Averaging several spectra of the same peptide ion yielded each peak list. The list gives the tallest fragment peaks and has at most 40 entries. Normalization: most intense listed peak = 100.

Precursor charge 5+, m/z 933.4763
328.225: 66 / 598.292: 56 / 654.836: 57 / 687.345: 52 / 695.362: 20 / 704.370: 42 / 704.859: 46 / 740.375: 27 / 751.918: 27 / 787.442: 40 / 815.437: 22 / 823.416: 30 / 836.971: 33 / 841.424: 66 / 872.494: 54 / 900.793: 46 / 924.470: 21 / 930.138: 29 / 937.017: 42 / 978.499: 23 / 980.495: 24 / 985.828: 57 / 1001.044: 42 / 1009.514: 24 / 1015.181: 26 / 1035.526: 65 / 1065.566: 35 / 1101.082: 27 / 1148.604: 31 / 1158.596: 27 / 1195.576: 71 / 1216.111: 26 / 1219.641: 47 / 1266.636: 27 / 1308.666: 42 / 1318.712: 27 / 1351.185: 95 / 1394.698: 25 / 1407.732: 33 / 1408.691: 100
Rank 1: GLHGDLFTPAADLVLTSPASPATDDAEQEAVAALVALGYKPQEASR
Certainty: very high
Not ruled out: none close
Intensity explained: 74%
Bond coverage: 26 of 45
Species: Escherichia coli
Order not fixed by the main ion series: G1-F7, P9-A10, A11-D12, L15-S17, P18-S20, P21-A22, A33-L34, P41-R46
Matched peaks:
328.225: 66 = none / 598.292: 56 = b12^2+ / 654.836: 57 = b13^2+ / 687.345: 52 = y6 / 695.362: 20 = b14-H2O^2+ / 704.370: 42 = b14^2+ / 704.859: 46 = none / 740.375: 27 = b7 / 751.918: 27 = y14^2+ / 787.442: 40 = y15^2+ / 815.437: 22 = y7 / 823.416: 30 = b8-H2O / 836.971: 33 = y16^2+ / 841.424: 66 = b8 / 872.494: 54 = y17^2+ / 900.793: 46 = y26^3+ / 924.470: 21 = none / 930.138: 29 = none / 937.017: 42 = y18^2+ / 978.499: 23 = y8 / 980.495: 24 = none / 985.828: 57 = y29^3+ / 1001.044: 42 = y19^2+ / 1009.514: 24 = b10 / 1015.181: 26 = none / 1035.526: 65 = y9 / 1065.566: 35 = y20^2+ / 1101.082: 27 = y21^2+ / 1148.604: 31 = y10 / 1158.596: 27 = y22^2+ / 1195.576: 71 = b12 / 1216.111: 26 = y23^2+ / 1219.641: 47 = y11 / 1266.636: 27 = y24^2+ / 1308.666: 42 = b13 / 1318.712: 27 = y12 / 1351.185: 95 = none / 1394.698: 25 = none / 1407.732: 33 = b14 / 1408.691: 100 = none

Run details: Sample source (organism): Escherichia coli. MS/MS fragmentation: HCD.